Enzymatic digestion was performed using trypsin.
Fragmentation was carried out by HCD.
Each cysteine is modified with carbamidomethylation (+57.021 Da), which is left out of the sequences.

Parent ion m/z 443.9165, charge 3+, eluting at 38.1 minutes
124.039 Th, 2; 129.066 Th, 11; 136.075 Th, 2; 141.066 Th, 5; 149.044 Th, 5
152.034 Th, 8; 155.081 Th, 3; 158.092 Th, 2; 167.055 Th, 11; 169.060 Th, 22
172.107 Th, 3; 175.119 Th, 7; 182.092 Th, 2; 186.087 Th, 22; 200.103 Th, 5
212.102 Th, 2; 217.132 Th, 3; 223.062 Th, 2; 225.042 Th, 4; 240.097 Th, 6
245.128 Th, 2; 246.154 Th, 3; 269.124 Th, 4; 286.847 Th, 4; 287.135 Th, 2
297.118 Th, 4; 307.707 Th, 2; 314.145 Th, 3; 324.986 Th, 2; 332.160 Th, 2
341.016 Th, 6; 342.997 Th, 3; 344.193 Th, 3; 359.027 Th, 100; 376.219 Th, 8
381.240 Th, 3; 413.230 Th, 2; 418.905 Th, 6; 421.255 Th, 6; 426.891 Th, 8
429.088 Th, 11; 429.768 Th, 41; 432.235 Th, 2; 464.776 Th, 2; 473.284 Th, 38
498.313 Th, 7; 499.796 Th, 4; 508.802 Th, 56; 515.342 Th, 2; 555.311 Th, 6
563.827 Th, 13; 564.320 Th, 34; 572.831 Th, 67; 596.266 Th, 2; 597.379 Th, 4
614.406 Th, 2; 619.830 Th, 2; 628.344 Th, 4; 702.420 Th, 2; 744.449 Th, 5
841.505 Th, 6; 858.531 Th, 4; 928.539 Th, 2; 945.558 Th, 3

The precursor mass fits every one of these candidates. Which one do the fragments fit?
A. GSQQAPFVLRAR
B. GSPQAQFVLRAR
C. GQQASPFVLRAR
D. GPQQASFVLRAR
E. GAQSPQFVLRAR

The peptide is GQQASPFVLRAR (C). Match counts for b and y ions: 8 for A, 6 for B, 14 for C, 7 for D and 7 for E.

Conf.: near certain, 99%
Marked peaks:
158.09	a_2
169.06	b_2-NH3
172.11	QA-CO internal
175.12	y_1
186.09	b_2
200.10	QA internal
217.13	PF-CO internal
245.13	PF internal
246.15	y_2
269.12	QAS-H2O internal
287.14	QAS internal
297.12	b_3-NH3
307.71	y_5(2+)
314.15	b_3
332.16	SPF internal
344.19	PFV internal
381.24	y_6(2+)
421.26	y_7-NH3(2+)
429.77	y_7(2+)
473.28	y_8(2+)
498.31	y_4-NH3
499.80	y_9-H2O(2+)
508.80	y_9(2+)
515.34	y_4
563.83	y_10-H2O(2+)
564.32	y_10-NH3(2+)
572.83	y_10(2+)
597.38	y_5-NH3
614.41	y_5
628.34	y_11-NH3(2+)
744.45	y_6-NH3
841.51	y_7-NH3
858.53	y_7
928.54	y_8-NH3
945.56	y_8